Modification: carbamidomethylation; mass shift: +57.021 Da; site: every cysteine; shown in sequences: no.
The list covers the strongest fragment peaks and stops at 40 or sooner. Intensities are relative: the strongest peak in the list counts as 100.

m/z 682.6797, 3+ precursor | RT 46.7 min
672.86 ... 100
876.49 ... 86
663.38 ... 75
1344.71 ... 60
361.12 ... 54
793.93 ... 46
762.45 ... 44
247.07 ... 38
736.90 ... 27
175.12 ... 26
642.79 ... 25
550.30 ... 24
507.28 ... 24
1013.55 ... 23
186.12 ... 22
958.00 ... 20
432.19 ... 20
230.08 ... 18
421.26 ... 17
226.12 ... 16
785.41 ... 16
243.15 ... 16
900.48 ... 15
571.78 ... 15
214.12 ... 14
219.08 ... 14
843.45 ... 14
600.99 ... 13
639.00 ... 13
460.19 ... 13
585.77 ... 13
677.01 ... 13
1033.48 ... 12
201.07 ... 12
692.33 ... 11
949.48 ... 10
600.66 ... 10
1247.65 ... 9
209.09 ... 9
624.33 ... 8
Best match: MDNVNKPSFHNVLEFVR
Confidence in the match: 99%
Other candidates: none found
Molecular formula: C91H140N26O26S; Calculated monoisotopic mass: 2045.0153 Da; Bond coverage: 14 of 16; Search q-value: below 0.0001; Organism: Photorhabdus laumondii; Residues whose order the peaks leave open: S8-F9, F15-V16
Assignments: y1 at 175.12, internal NV-CO at 186.12, internal NV at 214.12, a2 at 219.08, internal DN at 230.08, internal NK at 243.15, b2 at 247.07, b3 at 361.12, y3 at 421.26, a4 at 432.19, b4 at 460.19, y8(2+) at 507.28, y4 at 550.30, b10(2+) at 585.77, y15(3+) at 600.66, y15(3+) iso1 at 600.99, y10(2+) at 624.33, y16(3+) at 639.00, b11(2+) at 642.79, y5 at 663.38, y11(2+) at 672.86, precursor-NH3(3+) at 677.01, b12(2+) at 692.33, y12(2+) at 736.90, y6 at 762.45, y13-NH3(2+) at 785.41, y13(2+) at 793.93, y14(2+) at 843.45, y7 at 876.49, y15(2+) at 900.48, y16-NH3(2+) at 949.48, y16(2+) at 958.00, y8 at 1013.55, b9 at 1033.48, y10 at 1247.65, y11 at 1344.71

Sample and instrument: Taxonomy: Photorhabdus laumondii. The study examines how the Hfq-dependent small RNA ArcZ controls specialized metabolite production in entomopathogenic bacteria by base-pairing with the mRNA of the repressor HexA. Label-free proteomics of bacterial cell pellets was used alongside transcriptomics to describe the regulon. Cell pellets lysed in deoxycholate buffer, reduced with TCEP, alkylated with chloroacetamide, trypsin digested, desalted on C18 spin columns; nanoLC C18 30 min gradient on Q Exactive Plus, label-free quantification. Digest: trypsin.